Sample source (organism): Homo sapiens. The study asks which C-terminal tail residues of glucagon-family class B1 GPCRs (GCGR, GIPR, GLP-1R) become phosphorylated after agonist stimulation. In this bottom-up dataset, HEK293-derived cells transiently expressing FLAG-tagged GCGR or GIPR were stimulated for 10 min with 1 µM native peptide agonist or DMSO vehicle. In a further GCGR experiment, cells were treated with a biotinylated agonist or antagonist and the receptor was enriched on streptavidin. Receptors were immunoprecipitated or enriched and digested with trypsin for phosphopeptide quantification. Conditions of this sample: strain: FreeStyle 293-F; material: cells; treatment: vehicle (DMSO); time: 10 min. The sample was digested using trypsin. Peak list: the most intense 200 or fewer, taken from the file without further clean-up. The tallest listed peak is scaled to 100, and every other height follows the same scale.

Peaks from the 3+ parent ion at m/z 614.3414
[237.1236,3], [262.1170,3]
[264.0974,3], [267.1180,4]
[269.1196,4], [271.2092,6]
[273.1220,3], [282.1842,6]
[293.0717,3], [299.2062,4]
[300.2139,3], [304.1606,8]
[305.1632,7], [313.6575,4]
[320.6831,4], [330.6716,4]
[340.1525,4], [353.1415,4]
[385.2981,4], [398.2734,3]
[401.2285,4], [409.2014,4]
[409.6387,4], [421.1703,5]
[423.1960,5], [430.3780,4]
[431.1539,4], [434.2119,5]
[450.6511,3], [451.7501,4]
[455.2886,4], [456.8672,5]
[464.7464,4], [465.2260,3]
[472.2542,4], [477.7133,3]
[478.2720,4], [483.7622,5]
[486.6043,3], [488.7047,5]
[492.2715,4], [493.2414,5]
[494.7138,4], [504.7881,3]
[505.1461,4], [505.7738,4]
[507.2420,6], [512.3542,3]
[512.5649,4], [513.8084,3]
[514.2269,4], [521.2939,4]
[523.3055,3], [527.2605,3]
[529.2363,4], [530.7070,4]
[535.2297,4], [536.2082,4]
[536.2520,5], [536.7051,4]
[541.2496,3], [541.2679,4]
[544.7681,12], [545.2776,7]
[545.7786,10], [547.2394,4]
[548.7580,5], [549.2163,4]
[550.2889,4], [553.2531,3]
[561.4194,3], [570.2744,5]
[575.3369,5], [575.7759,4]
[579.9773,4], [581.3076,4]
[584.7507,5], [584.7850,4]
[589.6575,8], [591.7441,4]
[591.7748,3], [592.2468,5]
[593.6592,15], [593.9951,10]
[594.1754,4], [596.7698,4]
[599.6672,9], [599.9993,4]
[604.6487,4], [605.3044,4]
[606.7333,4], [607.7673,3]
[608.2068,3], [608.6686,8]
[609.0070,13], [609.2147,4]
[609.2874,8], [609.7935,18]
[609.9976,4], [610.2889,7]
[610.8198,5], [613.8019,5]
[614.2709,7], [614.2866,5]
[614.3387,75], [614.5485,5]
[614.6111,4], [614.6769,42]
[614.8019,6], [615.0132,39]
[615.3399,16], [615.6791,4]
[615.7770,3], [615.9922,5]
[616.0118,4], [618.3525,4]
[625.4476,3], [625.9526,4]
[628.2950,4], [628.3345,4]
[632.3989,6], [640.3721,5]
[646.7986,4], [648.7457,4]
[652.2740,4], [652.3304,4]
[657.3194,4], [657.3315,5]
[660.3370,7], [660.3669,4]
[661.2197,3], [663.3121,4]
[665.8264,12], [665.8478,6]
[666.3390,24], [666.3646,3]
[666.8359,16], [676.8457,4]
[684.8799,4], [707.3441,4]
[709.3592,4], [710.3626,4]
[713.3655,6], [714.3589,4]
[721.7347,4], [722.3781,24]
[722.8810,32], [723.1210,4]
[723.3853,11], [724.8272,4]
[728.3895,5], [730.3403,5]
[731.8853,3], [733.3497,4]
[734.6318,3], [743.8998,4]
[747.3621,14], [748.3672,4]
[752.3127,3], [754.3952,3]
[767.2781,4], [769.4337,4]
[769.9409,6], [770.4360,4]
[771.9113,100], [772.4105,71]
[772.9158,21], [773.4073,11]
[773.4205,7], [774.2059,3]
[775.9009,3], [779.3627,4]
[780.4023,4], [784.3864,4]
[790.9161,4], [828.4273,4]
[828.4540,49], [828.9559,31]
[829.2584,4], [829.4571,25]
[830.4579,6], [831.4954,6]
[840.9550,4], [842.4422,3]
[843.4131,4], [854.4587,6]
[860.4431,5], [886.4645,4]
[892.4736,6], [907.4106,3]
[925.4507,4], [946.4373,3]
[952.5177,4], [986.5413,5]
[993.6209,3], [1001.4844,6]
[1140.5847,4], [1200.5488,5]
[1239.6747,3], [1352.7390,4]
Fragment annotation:
ion	m/z
a2	271.21
b2-NH3	282.18
b2	299.21
y2	304.16
y5(2+)	330.67
b3	398.27
y9-NH3(2+)	536.25
y9(2+)	544.77
parent-NH3(3+)	608.67
parent-NH3(3+) iso1	609.01
y10(2+)	609.29
parent(3+)	614.34
parent(3+) iso1	614.68
parent(3+) iso2	615.01
y11-NH3(2+)	657.33
y5	660.34
y11(2+)	665.83
y12-H2O(2+)	713.37
y12(2+)	722.38
y12(2+) iso1	722.88
y12(2+) iso2	723.39
b13(2+)	769.43
b13(2+) iso1	769.94
b13(2+) iso2	770.44
y13(2+)	771.91
y13(2+) iso1	772.41
y13(2+) iso2	772.92
y13(2+) iso3	773.42
y14(2+)	828.45
y14(2+) iso1	828.96
y14(2+) iso2	829.46
y10-NH3	1200.55
Sequence: (cam)-KLVILEGELERAEER (55%); or K(cam)LVILEGELERAEER (35%)
Same sequence; the site is what is uncertain.
Protein: Tropomyosin alpha-4 chain (TPM4, P67936)
Location: 132-146
Taxon: Homo sapiens